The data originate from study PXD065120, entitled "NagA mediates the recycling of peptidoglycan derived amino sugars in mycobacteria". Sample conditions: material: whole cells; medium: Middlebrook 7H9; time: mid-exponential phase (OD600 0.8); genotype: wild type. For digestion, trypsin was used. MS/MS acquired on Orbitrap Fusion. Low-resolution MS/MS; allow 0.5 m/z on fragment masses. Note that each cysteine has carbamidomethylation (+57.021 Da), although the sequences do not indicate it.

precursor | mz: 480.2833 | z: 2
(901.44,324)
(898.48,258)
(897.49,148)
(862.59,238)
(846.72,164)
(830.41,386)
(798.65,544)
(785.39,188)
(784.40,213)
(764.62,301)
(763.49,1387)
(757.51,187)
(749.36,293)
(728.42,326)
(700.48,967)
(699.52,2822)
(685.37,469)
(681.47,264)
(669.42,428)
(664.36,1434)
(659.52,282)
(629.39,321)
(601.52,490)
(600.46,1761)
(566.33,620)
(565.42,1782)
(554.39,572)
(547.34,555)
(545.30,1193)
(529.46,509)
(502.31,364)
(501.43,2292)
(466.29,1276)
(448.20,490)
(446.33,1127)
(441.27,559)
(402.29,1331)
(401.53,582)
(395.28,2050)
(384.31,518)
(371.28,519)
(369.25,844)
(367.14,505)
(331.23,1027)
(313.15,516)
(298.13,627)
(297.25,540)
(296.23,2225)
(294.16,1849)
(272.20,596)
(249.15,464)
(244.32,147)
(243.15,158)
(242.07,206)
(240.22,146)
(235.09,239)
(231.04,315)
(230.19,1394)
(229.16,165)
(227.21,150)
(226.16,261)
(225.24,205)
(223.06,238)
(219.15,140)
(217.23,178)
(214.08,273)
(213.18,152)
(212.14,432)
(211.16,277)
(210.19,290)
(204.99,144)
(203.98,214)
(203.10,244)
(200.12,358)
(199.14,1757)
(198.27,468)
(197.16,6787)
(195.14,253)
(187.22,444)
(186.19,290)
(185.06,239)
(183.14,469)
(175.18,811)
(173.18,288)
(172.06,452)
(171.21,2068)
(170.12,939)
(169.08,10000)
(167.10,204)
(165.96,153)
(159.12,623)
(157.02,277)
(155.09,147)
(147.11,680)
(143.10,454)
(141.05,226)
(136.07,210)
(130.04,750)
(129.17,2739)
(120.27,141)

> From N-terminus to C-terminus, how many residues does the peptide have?
Peptide length = 9 residues.

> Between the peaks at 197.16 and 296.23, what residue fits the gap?
Gap: 99.07 | Match: valine (V) | Residue mass: 99.07

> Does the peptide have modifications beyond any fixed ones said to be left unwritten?
Modified: yes (oxidation on M8).

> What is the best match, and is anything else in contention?
#1 PVVVVATM[Oxidation]K	secure

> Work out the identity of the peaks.
129.17 y1-H2O
147.11 y1
169.08 a2
197.16 b2
294.16 y2
296.23 b3
395.28 y3 or b4
466.29 y4
565.42 b6 or y5
664.36 y6
763.49 y7
764.62 y7 isotope
862.59 y8

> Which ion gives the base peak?
The m/z 169.08 peak is a2, meaning the first 2 residues (PV), charge 1+, minus CO.

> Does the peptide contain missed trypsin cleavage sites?
No.